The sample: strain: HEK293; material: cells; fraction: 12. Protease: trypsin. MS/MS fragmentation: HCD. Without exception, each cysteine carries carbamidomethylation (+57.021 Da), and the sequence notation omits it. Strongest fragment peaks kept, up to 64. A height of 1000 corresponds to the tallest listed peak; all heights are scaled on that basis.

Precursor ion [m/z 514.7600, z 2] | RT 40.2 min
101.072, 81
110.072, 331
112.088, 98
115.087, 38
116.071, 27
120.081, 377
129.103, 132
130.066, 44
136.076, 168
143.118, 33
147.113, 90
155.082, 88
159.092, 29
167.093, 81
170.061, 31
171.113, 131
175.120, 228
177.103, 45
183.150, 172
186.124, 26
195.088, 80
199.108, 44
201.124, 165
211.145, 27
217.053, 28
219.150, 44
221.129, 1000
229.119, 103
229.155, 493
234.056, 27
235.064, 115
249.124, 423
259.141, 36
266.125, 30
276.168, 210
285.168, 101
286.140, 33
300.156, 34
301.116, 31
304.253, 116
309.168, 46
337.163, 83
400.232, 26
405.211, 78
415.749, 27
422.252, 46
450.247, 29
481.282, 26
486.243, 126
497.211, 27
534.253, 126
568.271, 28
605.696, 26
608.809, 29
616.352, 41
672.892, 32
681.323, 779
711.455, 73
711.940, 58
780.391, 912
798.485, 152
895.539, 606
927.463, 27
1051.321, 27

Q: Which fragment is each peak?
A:
mz,ion
175.120,y1
276.168,y2
405.211,y3
534.253,y4
681.323,y5
780.391,y6
927.463,y7
249.124,b2
259.141,y2-NH3
221.129,a2
112.088,immonium R-NH3
120.081,immonium F

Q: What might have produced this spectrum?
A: TFVFEETR (99%)

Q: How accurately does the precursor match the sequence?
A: The expected m/z is 514.7560, making the error +7.8 ppm.

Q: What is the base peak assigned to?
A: What appears at m/z 221.129 is a2, namely the first 2 residues (TF), charge 1+, minus CO.